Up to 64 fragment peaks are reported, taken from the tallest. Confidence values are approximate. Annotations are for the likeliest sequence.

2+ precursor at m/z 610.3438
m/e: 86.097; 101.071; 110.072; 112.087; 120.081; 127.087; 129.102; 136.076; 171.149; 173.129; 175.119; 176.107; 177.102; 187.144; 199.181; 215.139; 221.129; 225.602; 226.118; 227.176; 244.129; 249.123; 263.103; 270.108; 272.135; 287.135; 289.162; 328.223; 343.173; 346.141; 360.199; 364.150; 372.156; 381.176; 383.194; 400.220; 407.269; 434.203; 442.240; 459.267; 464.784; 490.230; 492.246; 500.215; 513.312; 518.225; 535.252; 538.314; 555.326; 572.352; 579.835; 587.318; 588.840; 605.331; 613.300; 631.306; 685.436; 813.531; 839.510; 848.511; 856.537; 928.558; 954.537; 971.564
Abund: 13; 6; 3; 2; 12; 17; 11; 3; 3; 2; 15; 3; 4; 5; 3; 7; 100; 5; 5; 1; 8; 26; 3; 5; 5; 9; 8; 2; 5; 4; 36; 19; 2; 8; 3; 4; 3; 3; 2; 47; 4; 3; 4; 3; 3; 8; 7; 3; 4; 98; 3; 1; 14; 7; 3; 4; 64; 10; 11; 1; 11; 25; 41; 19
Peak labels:
  175.119 y1
  289.162 y2
  360.199 y3
  459.267 y4
  572.352 y5
  685.436 y6
  856.537 y7
  971.564 y8
  249.123 b2
  364.150 b3
  535.252 b4
  272.135 y2-NH3
  343.173 y3-NH3
  442.240 y4-NH3
  555.326 y5-NH3
  839.510 y7-NH3
  954.537 y8-NH3
  346.141 b3-H2O
  518.225 b4-NH3
  631.306 b5-NH3
  221.129 a2
  199.181 int(IL-CO)
  227.176 int(IL)
  263.103 int(FD)
  287.135 int(DK(carb))
  400.220 int(DK(carb)I)
  434.203 int(FDK(carb))
  86.097 Imm-L/I
  112.087 Imm-R-NH3
  120.081 Imm-F
Best candidate: TFDK(carb)ILVANR
Posterior probability: 0.90
Chemical formula: C54H90N16O16 | Precursor mass error: +0.8 ppm | Protein match: Propionyl-CoA carboxylase alpha chain, mitochondrial (PCCA, P05165) | Residues: 62-71 | Measured neutral mass: 1218.673 Da

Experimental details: Taxon: Homo sapiens. Sample details: strain: SH-SY5Y; material: cells; genotype: stably expressing Tau minigene; treatment: GAPDH mRNA probe pull-down (control); extract: RNA antisense purification after UV crosslinking. The enzyme used for digestion was trypsin. For these measurements the instrument was Q Exactive HF and fragmentation was done by HCD.